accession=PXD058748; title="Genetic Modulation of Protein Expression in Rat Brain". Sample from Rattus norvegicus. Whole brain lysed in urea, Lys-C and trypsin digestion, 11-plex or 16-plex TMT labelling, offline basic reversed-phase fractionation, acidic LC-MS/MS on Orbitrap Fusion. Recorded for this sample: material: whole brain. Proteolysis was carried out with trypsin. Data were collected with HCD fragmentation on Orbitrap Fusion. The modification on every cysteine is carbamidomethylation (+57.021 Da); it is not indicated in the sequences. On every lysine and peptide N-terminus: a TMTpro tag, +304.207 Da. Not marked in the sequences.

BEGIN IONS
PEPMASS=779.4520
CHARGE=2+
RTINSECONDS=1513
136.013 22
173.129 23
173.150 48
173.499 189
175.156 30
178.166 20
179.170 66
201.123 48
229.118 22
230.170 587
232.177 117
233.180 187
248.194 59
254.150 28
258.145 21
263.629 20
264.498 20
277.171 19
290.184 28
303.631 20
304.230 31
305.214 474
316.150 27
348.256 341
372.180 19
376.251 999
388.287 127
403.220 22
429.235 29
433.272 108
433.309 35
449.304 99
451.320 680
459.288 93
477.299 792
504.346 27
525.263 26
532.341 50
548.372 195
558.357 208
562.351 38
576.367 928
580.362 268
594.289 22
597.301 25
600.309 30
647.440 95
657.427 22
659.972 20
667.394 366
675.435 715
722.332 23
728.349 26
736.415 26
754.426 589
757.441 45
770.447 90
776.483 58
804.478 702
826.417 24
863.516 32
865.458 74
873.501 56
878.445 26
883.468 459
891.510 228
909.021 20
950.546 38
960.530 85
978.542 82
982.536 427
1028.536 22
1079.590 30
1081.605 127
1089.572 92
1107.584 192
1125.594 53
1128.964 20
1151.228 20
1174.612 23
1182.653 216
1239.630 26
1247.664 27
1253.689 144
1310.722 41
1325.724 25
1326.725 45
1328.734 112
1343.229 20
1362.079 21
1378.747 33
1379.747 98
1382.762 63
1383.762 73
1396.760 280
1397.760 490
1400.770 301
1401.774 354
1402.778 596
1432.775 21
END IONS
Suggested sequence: ATVVESSEK
Confidence in the match: 99%
Other candidates: n/a
Modified residues: only the fixed ones; Molecular formula: C55[13C]14H118N12[15N]4O23; Theoretical neutral mass: 1556.8907 Da; Precursor error: -0.8 ppm; Backbone bonds with an ion: 8 of 8; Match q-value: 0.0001; Protein match: 14-3-3 protein gamma (Ywhag, P61983); Residues: 144-152; Protein's organism: Rattus norvegicus; Precursor neutral mass: 1556.889 Da; Stretches of unproven order: none
Peak assignments:
451.32  y1 +K
580.36  y2 +E
667.39  y3 +S
754.43  y4 +S
883.47  y5 +E
982.54  y6 +V
1081.61  y7 +V
1182.65  y8 +T
376.25  b1 +A
477.30  b2 +T
576.37  b3 +V
675.44  b4 +V
804.48  b5 +E
891.51  b6 +S
978.54  b7 +S
1107.58  b8 +E
433.31  y1-H2O
562.35  y2-H2O
736.42  y4-H2O
865.46  y5-H2O
459.29  b2-H2O
558.36  b3-H2O
657.43  b4-H2O
873.50  b6-H2O
960.53  b7-H2O
1089.57  b8-H2O
348.26  a1
449.30  a2
548.37  a3
647.44  a4
776.48  a5
863.52  a6
950.55  a7
1079.59  a8
770.45  p-H2O^2
173.13  int(TV-CO)
201.12  int(TV)
229.12  int(VE)
316.15  int(VES)
429.24  int(TVVE)
305.21  tag ion